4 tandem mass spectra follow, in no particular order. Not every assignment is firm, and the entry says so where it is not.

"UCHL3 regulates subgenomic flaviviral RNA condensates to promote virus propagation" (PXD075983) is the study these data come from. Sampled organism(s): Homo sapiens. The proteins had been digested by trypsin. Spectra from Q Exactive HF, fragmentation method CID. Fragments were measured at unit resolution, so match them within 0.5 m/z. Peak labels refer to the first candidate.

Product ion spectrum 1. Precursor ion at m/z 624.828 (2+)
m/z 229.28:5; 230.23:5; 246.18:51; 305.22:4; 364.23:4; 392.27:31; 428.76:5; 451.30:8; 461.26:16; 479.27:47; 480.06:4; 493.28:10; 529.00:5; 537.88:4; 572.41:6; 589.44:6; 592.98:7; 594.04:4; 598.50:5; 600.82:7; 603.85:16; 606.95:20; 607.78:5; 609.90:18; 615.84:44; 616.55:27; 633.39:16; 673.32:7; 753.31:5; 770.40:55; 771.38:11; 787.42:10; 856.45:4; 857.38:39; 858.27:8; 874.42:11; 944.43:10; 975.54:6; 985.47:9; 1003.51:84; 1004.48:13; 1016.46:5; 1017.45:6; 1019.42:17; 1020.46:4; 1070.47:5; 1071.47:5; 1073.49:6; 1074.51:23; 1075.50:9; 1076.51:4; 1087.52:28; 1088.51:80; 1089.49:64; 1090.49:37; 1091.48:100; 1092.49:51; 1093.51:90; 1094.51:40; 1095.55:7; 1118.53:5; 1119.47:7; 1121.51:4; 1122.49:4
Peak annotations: {"y2": 246.18, "a1": 364.23, "b1": 392.27, "a2": 451.30, "b2-H2O": 461.26, "b2": 479.27, "precursor-H2O++": 615.84, "b4": 633.39, "y7": 673.32, "y8-NH3": 753.31, "y8": 770.40, "y8 isotope": 771.38, "b6": 787.42, "b7-H2O": 856.45, "y9": 857.38, "y9 isotope": 858.27, "b7": 874.42, "a8": 975.54, "b8-H2O": 985.47, "b8": 1003.51, "b8 isotope": 1004.48, "b9": 1074.51, "b9 isotope": 1075.50}
Best hit: [+304.2071]-SSPGPGSEAR
Confidence in the match: secure, 99%
Cleavage: one end was not made by the enzyme

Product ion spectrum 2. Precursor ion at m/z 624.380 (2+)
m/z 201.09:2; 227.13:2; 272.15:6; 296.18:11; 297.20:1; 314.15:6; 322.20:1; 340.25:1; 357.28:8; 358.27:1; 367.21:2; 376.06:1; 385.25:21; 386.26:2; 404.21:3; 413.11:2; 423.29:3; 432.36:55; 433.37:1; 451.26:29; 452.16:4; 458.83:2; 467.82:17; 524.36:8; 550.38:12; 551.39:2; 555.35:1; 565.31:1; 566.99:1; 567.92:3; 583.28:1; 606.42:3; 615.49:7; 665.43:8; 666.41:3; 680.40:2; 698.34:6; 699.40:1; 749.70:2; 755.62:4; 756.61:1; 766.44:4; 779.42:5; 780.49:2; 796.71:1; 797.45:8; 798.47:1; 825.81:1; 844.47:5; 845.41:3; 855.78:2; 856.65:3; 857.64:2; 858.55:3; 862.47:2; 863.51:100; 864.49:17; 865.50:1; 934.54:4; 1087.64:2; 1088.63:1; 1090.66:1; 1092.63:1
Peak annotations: {"b3-H2O": 296.18, "b3": 314.15, "a4": 357.28, "b4-H2O": 367.21, "b4": 385.25, "b4 isotope": 386.26, "y5-H2O++": 423.29, "y5++": 432.36, "y1": 451.26, "y1 isotope": 452.16, "y6++": 467.82, "y7++": 524.36, "y2": 550.38, "y2 isotope": 551.39, "y8++": 567.92, "precursor-H2O++": 615.49, "y3": 665.43, "y3 isotope": 666.41, "b7": 698.34, "b7 isotope": 699.40, "y4": 766.44, "b8-H2O": 779.42, "b8-H2O isotope": 780.49, "b8": 797.45, "b8 isotope": 798.47, "y5": 863.51, "y5 isotope": 864.49, "y6": 934.54}
Best hit: ISLAPTDVK[+304.2071]
Confidence in the match: secure, 99%

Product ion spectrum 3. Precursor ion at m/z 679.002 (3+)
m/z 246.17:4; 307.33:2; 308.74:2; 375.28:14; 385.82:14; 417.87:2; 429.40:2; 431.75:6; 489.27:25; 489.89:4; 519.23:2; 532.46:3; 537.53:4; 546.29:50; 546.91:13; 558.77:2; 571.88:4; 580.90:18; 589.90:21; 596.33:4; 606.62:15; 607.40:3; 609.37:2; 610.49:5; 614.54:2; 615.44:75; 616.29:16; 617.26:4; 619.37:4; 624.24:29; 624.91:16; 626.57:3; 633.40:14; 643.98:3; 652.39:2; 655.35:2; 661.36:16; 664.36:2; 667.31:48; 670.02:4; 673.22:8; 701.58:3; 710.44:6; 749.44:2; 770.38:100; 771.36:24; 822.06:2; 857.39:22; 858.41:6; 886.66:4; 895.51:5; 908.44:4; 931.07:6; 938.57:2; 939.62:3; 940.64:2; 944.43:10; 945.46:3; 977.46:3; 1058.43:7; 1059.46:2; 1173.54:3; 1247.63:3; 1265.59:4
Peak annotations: {"y2": 246.17, "y6++": 308.74, "y3 or b4++": 375.28, "y8++": 385.82, "y9++": 429.40, "b5++": 431.75, "b6++": 489.27, "y5": 519.23, "b7++": 546.29, "b8-H2O++": 580.90, "b8++": 589.90, "b3": 596.33, "y6": 616.29, "y6 isotope": 617.26, "b9-H2O++": 624.24, "b9++": 633.40, "y13++": 643.98, "y7-H2O": 655.35, "b11++": 710.44, "b4": 749.44, "y8": 770.38, "y8 isotope": 771.36, "y9": 857.39, "y9 isotope": 858.41, "b15++": 895.51, "b16++": 931.07, "y10": 944.43, "y10 isotope": 945.46, "b6": 977.46, "y11": 1058.43, "y11 isotope": 1059.46, "y12": 1173.54, "b9-H2O": 1247.63, "b9": 1265.59}
Best hit: [+304.2071]-GPHH[+15.9949]LDNSSPGPGSEAR
Confidence in the match: favoured, 70%
Other contenders: [+304.2071]-GP[+15.9949]HHLDNSSPGPGSEAR - outside chance, 15%; [+304.2071]-GPH[+15.9949]HLDNSSPGPGSEAR - outside chance, 5%
The peaks do not settle the modification site.

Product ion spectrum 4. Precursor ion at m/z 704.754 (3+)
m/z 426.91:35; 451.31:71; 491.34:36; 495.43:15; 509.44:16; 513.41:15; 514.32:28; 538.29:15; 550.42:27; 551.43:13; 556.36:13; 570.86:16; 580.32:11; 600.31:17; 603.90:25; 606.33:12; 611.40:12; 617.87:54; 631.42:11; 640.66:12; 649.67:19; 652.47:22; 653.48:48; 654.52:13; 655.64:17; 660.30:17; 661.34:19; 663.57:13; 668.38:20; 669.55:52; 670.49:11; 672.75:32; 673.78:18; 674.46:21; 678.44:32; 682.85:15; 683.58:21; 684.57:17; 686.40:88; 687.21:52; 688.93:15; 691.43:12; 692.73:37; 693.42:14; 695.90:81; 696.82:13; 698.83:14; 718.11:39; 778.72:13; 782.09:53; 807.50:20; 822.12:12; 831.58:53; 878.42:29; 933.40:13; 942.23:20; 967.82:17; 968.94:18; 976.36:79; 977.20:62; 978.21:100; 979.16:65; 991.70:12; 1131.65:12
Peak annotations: {"b2++": 426.91, "y1": 451.31, "b3++": 491.34, "y7++": 538.29, "y2": 550.42, "y2 isotope": 551.43, "b6++": 617.87, "b7++": 653.48, "y3": 678.44, "precursor-H2O+++": 698.83, "b8++": 718.11, "b9++": 782.09, "y4": 807.50, "b10++": 831.58, "y5": 878.42, "y8": 1131.65}
Best hit: [+304.2071]-K[+304.2071]DEGPVAEQVK[+304.2071]
Confidence in the match: secure, 99%
Cleavage: one end was not made by the enzyme